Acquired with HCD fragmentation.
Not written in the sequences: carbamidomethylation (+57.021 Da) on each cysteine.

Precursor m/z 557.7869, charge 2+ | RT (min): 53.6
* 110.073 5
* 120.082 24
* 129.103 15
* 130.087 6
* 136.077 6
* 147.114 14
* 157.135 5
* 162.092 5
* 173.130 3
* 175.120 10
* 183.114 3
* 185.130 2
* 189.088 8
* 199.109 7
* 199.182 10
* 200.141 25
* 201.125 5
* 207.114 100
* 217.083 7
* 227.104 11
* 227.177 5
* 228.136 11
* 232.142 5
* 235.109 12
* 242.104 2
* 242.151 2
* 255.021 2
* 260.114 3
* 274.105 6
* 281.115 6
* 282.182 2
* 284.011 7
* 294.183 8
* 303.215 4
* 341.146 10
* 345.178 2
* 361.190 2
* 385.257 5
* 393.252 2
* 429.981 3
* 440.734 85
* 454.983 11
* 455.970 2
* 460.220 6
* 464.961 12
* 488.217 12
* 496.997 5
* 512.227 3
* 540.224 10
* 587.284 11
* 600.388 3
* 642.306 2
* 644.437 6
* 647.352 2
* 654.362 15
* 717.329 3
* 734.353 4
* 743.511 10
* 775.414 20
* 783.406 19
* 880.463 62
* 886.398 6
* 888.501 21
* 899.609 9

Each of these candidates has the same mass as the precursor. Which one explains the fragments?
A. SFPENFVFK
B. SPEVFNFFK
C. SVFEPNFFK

A, that is, SFPENFVFK. Matching the b and y ions to the spectrum gives 8 for A, 2 for B and 2 for C.

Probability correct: 0.99
Peak annotations: 120.082 = imm(F), 129.103 = y(1)-H2O, 130.087 = y(1)-NH3, 147.114 = y(1), 199.109 = internal-PE-CO, 207.114 = a(2), 227.104 = internal-PE, 235.109 = b(2), 294.183 = y(2), 341.146 = internal-PEN, 361.190 = internal-NFV, 393.252 = y(3), 440.734 = y(7)++, 488.217 = internal-FPEN, 587.284 = internal-PENFV, 654.362 = y(5), 734.353 = internal-PENFVF, 783.406 = y(6), 880.463 = y(7)